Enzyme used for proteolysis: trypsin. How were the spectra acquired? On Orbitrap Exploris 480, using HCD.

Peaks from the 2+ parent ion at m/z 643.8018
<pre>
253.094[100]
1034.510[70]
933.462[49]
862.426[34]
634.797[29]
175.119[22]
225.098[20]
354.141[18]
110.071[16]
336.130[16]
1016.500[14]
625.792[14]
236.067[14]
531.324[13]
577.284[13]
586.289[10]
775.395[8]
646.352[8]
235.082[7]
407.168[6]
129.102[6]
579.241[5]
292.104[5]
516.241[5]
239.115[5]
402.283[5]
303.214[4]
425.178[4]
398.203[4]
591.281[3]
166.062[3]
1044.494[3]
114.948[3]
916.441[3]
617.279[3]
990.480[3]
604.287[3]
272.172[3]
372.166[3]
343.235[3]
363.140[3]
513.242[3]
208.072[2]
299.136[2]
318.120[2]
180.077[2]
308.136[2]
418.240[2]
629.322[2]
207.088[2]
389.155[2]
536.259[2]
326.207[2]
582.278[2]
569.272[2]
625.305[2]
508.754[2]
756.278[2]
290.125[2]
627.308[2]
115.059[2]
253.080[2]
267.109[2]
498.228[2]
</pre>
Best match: DHTASEDEVKR
Reliability: 99%
Modified residues: none | Elemental formula: C51H83N17O22 | Calculated monoisotopic mass: 1285.5899 Da | Matched intensity: 79% | Order not fixed by the main ion series: none
Marked peaks:
<pre>
253.094[100] (b2)
1034.510[70] (y9)
933.462[49] (y8)
862.426[34] (y7)
634.797[29] (parent-18^2)
175.119[22] (y1)
225.098[20] (a2)
354.141[18] (b3)
110.071[16] (imm H)
336.130[16] (b3-18)
1016.500[14] (y9-18)
625.792[14] (unassigned)
236.067[14] (unassigned)
531.324[13] (y4)
577.284[13] (y10-18^2)
586.289[10] (y10^2)
775.395[8] (y6)
646.352[8] (y5)
235.082[7] (b2-18)
407.168[6] (b4-18)
129.102[6] (unassigned)
579.241[5] (unassigned)
292.104[5] (unassigned)
516.241[5] (unassigned)
239.115[5] (int(HT))
402.283[5] (y3)
303.214[4] (y2)
425.178[4] (b4)
398.203[4] (unassigned)
591.281[3] (unassigned)
166.062[3] (unassigned)
1044.494[3] (unassigned)
114.948[3] (unassigned)
916.441[3] (y8-17)
617.279[3] (unassigned)
990.480[3] (unassigned)
604.287[3] (unassigned)
272.172[3] (unassigned)
372.166[3] (unassigned)
343.235[3] (unassigned)
363.140[3] (unassigned)
513.242[3] (unassigned)
208.072[2] (unassigned)
299.136[2] (unassigned)
318.120[2] (unassigned)
180.077[2] (unassigned)
308.136[2] (unassigned)
418.240[2] (unassigned)
629.322[2] (y5-17)
207.088[2] (unassigned)
389.155[2] (unassigned)
536.259[2] (unassigned)
326.207[2] (unassigned)
582.278[2] (unassigned)
569.272[2] (unassigned)
625.305[2] (unassigned)
508.754[2] (y9-18^2)
756.278[2] (b7)
290.125[2] (unassigned)
627.308[2] (unassigned)
115.059[2] (unassigned)
253.080[2] (unassigned)
267.109[2] (unassigned)
498.228[2] (unassigned)
</pre>